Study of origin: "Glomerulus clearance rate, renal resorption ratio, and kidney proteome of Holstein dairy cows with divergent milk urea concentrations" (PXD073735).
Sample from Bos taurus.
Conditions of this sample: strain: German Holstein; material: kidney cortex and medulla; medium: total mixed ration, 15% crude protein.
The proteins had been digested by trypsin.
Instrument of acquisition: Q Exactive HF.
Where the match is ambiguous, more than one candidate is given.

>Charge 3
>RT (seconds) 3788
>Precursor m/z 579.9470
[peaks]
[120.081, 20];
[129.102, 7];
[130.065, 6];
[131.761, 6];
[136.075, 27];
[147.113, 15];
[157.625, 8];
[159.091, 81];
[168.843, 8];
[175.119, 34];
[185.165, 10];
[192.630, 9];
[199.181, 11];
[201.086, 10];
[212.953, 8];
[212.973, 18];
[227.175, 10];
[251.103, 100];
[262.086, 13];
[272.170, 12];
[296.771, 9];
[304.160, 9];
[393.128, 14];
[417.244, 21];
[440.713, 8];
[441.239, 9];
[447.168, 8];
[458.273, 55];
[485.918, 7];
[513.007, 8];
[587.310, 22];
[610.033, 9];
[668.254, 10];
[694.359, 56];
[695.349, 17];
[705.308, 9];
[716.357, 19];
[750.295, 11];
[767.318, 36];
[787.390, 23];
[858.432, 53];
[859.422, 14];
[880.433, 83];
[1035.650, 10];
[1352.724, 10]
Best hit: NM[Oxidation]MFQVLAAEEPSVR
Confidence: 95%
Not ruled out: NMM[Oxidation]FQVLAAEEPSVR (5%)
Same sequence; the site is what is uncertain.
PTMs: oxidation on M2
Mass error: -2.0 ppm
Matched intensity: 33%
Bond coverage: 10 of 14
Protein match: Sepiapterin reductase (SPR, Q17QK8)
Protein positions: 184-198
Observed mass: 1736.819 Da
Stretches of unproven order: N1-M2, F4-Q5, P12-V14
Peak identities (best match):
120.081	immonium F
175.119	y1
262.086	b2
393.128	b3
458.273	y4
587.310	y5
668.254	b5
716.357	y6
750.295	b6-NH3
767.318	b6
787.390	y7
858.432	y8